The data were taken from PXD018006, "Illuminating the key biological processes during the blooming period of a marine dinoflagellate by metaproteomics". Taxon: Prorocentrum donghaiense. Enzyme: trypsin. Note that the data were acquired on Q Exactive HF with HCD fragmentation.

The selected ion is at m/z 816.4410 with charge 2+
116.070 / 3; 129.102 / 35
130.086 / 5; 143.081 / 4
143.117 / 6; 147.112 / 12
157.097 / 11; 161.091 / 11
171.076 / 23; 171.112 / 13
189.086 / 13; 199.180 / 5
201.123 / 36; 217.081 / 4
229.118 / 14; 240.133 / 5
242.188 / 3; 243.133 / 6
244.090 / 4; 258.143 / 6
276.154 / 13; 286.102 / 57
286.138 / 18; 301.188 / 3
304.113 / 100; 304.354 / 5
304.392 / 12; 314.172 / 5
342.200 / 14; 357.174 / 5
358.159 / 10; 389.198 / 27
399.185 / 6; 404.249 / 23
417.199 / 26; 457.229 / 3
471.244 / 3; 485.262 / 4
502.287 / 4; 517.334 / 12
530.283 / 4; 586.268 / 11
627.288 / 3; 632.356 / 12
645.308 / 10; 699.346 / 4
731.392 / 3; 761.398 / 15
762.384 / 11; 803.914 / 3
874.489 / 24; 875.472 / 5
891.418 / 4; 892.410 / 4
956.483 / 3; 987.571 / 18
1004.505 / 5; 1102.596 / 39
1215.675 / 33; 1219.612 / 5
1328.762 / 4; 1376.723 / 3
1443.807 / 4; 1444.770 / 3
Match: STDILDLLEDLKEK, 50% or STDILDLLEDIKEK, 50%
Measured neutral mass: 1630.867 Da
Labelled peaks (best match):
129.102  y1-H2O
130.086  y1-NH3
147.112  y1
161.091  a2
171.076  b2-H2O
189.086  b2
201.123  int DI-CO
217.081  int TD
229.118  int DI
242.188  int LK
243.133  int LE
258.143  y2-H2O
276.154  y2
286.102  b3-H2O
304.113  b3
342.200  int DIL
358.159  int LED
399.185  b4-H2O
404.249  y3
417.199  b4
457.229  int DILD
471.244  int DLLE
502.287  a5
517.334  y4
530.283  b5
627.288  b6-H2O
632.356  y5
645.308  b6
761.398  y6
874.489  y7
987.571  y8
1102.596  y9
1215.675  y10
1328.762  y11
1443.807  y12